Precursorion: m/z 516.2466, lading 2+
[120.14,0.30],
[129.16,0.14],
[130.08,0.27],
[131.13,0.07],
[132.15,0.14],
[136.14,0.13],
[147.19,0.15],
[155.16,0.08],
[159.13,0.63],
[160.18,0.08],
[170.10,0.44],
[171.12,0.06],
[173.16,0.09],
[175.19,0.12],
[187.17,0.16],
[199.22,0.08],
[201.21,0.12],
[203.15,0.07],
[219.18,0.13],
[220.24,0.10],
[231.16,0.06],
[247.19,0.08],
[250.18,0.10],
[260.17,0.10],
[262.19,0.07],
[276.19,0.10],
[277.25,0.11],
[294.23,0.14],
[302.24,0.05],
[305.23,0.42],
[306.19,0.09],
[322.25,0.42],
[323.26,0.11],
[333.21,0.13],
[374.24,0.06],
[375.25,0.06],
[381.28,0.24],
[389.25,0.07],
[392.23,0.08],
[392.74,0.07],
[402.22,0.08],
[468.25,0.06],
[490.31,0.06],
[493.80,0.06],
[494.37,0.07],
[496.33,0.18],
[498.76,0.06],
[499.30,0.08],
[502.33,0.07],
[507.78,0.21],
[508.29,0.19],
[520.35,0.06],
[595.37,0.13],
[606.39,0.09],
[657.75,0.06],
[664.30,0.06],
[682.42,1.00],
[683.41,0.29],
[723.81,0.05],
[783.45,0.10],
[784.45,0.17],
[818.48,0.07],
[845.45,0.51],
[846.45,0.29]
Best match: WYSVDSFK [99%]
Mods: none | Calculated monoisotopic mass: 1030.4760 Da | Error: +2.6 ppm | Intensity explained: 42% | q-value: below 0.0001 | Source protein: Nucleotidyl transferase (Nmar_0843, A9A5M8) | Location: 201-208 | Species: Nitrosopumilus maritimus | Neutral mass: 1030.479 Da
Assigned peaks:
147.19  y1
294.23  y2
381.28  y3
496.33  y4
595.37  y5
682.42  y6
845.45  y7
129.16  y1-H2O
276.19  y2-H2O
277.25  y2-NH3
664.30  y6-H2O
322.25  a2
120.14  Imm-F
136.14  Imm-Y
683.41  y6 13C
846.45  y7 13C

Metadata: The sample analysed here came from Nitrosopumilus maritimus SCM1. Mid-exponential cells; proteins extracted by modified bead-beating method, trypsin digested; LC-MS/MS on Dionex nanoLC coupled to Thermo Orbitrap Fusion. Sample details: strain: SCM1; material: whole cells; medium: trace metal clean medium with 1 mM ammonia. For digestion, trypsin was used. Mass spectrometer: Orbitrap Fusion. MS2 resolution: low (0.5 m/z tolerance).